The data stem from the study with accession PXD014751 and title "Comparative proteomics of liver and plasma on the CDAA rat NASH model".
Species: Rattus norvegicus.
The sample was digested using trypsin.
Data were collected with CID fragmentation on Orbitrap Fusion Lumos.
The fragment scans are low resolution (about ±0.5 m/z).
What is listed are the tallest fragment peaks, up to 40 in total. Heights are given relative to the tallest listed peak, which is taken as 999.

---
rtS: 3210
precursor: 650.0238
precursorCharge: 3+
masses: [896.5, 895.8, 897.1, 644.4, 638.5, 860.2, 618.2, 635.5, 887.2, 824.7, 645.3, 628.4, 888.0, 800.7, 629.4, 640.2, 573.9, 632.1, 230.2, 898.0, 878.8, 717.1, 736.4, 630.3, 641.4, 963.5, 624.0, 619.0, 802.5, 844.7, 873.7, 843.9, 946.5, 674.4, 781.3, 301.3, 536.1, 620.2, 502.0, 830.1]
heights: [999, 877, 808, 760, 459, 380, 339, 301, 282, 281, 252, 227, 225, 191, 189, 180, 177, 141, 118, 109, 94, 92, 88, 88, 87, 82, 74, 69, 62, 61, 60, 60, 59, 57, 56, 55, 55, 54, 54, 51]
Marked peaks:
502.0 y7^2
573.9 y9^2 +GS
717.1 y12^2 +GTQ
781.3 y13^2 +Q
824.7 y14^2 +S
301.3 b1 +[TMT6plex]-A
674.4 b5
802.5 b6 +Q
946.5 b8 +GS
736.4 b11^2 +K[TMT6plex]PA
800.7 b12^2 +Q
843.9 b13^2 +S
887.2 b14^2 +S
628.4 y6-17
644.4 p-18^3
Peptide call: [TMT6plex]-ASQGTQGSK[TMT6plex]PAQSSR - very high, 99%
Chemical formula: C74[13C]8H140N24[15N]2O28
Theoretical neutral mass: 1947.0539 Da
Matched intensity: 29%
Cleavages seen: 10 of 14
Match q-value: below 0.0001
Taxon: Rattus norvegicus
Residues the ladder does not order: G4-T5, G7-S8, K9-A11